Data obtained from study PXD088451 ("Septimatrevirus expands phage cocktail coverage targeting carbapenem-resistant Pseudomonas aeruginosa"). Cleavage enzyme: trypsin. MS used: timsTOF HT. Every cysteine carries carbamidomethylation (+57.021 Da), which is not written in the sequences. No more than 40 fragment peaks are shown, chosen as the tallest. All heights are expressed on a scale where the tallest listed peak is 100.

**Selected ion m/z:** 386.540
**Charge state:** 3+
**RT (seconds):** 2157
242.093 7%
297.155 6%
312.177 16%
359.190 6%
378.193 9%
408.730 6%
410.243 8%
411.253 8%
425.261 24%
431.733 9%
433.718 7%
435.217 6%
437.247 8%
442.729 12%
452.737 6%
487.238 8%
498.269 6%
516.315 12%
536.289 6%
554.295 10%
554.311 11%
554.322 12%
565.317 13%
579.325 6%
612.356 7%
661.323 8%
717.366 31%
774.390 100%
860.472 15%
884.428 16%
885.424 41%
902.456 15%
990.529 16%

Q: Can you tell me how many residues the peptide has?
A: Its length is 10 residues.

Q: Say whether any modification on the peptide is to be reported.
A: No, none to report.

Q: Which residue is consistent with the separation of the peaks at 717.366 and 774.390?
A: Observed difference: 57.024. Matching residue: glycine (G). Residue mass: 57.021.

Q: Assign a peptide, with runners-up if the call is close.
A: IAAQGYEIHR
Probability: 0.99

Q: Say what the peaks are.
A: 312.18 = y2, 359.19 = y5^2, 425.26 = y3, 442.73 = y7-18^2, 487.24 = y8^2, 536.29 = y4-18, 554.31 = y4, 717.37 = y5, 774.39 = y6, 884.43 = y7-18, 885.42 = y7-17, 902.46 = y7